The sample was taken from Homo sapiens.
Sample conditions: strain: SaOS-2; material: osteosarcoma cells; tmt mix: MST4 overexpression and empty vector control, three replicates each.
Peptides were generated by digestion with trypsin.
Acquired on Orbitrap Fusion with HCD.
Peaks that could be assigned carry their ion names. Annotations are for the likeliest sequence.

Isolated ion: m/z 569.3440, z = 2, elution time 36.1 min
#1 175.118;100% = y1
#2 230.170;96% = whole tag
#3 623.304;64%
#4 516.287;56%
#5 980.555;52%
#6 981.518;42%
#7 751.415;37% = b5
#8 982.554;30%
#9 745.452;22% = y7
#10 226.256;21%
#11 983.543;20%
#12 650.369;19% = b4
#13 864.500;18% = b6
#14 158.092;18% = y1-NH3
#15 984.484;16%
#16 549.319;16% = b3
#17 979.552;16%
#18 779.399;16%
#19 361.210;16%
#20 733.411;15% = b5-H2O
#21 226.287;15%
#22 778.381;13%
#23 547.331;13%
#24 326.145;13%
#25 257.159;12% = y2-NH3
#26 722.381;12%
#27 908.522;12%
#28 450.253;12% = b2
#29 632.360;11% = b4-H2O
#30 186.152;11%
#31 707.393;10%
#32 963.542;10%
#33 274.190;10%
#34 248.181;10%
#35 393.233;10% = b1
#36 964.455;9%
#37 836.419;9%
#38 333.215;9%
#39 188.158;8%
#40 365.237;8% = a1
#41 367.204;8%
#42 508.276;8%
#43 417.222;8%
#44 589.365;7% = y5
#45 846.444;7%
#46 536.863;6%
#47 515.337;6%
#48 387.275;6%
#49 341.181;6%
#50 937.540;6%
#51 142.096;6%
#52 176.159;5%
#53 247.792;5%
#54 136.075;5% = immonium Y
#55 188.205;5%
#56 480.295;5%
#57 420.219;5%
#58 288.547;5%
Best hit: (+229.16)-YGVTTLVR (0.65) / (+229.16)-YGVTTIVR (0.35)